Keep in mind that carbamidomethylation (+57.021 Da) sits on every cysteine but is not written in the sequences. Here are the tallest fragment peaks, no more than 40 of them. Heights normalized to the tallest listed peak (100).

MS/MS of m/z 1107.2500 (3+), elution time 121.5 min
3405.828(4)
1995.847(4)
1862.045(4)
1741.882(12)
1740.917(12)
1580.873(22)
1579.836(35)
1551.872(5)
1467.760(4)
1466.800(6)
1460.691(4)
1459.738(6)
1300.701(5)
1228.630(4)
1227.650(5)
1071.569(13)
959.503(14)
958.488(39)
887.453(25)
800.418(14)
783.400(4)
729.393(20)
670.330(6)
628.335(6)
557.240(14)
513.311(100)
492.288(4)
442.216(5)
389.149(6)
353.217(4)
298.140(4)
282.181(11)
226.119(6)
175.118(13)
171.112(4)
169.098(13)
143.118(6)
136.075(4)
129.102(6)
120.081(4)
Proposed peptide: ATEQLQTALRDPAALPALCDLLASATDPQIR
Probability: 0.90
Other contenders: none found
Molecular formula: C142H239N41O48S; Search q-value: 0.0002; Protein: Importin 4 (Predicted), isoform CRA_b (Ipo4, A6KH24); Protein positions: 24-54; Taxon: Rattus norvegicus; Precursor neutral mass: 3318.728 Da
Labelled peaks:
internal-PA 169.098
y1 175.118
internal-PQ 226.119
internal-ALP 282.181
internal-PAAL 353.217
internal-LCD 389.149
y4 513.311
internal-PALCD 557.240
y5 628.335
y6 729.393
y7-NH3 783.400
y7 800.418
y8 887.453
y9 958.488
y10 1071.569
b11 1227.650
y13 1459.738
b15 1579.836
y16 1740.917

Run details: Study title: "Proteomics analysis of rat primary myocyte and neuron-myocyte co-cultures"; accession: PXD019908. The sample under study is from Rattus norvegicus. The study asks how sympathetic neurons affect cardiomyocyte network dynamics and conduction, using neonatal rat cardiomyocyte monocultures and sympathetic stellate neuron–cardiomyocyte co-cultures. Label-free proteomics compared co-cultures with myocyte monocultures. Only the co-culture runs are in this set. Cleavage enzyme: trypsin. What were the spectra measured on? Q Exactive.